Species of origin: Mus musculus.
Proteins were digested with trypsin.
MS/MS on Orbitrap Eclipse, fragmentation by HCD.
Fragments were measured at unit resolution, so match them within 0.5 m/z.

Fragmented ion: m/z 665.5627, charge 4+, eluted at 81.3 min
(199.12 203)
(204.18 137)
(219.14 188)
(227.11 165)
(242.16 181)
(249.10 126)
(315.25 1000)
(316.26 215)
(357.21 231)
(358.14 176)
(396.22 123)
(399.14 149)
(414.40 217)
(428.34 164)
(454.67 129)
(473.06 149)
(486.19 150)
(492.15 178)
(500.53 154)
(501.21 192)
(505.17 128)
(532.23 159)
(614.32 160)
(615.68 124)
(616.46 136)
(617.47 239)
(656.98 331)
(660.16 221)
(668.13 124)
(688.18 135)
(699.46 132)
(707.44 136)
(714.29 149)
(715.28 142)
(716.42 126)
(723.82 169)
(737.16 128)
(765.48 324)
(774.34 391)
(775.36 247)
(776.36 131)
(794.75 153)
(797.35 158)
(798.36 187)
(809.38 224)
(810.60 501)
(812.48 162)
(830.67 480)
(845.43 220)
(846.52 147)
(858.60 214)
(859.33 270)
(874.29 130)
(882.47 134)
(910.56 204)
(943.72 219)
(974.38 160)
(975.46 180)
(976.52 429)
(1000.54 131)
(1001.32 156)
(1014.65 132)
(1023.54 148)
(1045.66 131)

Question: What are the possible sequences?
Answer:
1. EFHWNTEEDFKPVPEC[Carbamidomethyl]WIPAK (confident)

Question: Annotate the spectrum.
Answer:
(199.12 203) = none
(204.18 137) = none
(219.14 188) = none
(227.11 165) = none
(242.16 181) = none
(249.10 126) = a2
(315.25 1000) = y3
(316.26 215) = none
(357.21 231) = none
(358.14 176) = none
(396.22 123) = b3-18
(399.14 149) = none
(414.40 217) = b3
(428.34 164) = y4
(454.67 129) = none
(473.06 149) = none
(486.19 150) = none
(492.15 178) = none
(500.53 154) = none
(501.21 192) = none
(505.17 128) = none
(532.23 159) = none
(614.32 160) = y5
(615.68 124) = none
(616.46 136) = none
(617.47 239) = none
(656.98 331) = none
(660.16 221) = none
(668.13 124) = none
(688.18 135) = none
(699.46 132) = none
(707.44 136) = none
(714.29 149) = b5
(715.28 142) = none
(716.42 126) = none
(723.82 169) = none
(737.16 128) = none
(765.48 324) = none
(774.34 391) = y6
(775.36 247) = y6 13C
(776.36 131) = none
(794.75 153) = none
(797.35 158) = b6-18
(798.36 187) = b6-17
(809.38 224) = none
(810.60 501) = none
(812.48 162) = none
(830.67 480) = b13^2
(845.43 220) = none
(846.52 147) = none
(858.60 214) = y14^2
(859.33 270) = none
(874.29 130) = none
(882.47 134) = none
(910.56 204) = none
(943.72 219) = b15^2
(974.38 160) = none
(975.46 180) = none
(976.52 429) = none
(1000.54 131) = y8
(1001.32 156) = none
(1014.65 132) = none
(1023.54 148) = b16^2
(1045.66 131) = none

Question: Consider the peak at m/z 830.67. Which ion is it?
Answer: The peak at m/z 830.67 is assigned to b13^2, which represents the first 13 residues (EFHWNTEEDFKPV), charge 2+.